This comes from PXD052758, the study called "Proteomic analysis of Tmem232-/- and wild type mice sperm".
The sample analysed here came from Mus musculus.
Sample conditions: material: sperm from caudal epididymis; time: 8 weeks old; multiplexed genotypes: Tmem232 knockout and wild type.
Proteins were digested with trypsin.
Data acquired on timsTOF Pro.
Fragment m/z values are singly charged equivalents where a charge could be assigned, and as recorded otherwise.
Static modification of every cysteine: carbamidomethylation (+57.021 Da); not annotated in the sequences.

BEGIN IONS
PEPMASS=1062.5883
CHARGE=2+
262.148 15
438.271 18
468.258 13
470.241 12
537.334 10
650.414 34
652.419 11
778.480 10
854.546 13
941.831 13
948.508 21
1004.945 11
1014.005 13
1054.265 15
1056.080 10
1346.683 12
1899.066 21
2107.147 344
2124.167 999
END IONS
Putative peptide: QPLVVLQGNNIVLEHHASR
Confidence: fairly confident
Alternatives: none
PTMs: none; Elemental formula: C93H154N30O27; Calculated mass: 2123.1600 Da; Precursor mass error: +1.0 ppm; Explained intensity: 10%; Bond coverage: 8 of 18; Order taken from the database: Q1-P2, L3-V4, G8-I11, V12-H15, H16-A17, S18-R19
Peak annotations: 262.148 y2; 438.271 b4; 470.241 y4; 537.334 b5; 650.414 b6; 778.480 b7; 948.508 y8; 1346.683 y12; 1899.066 y17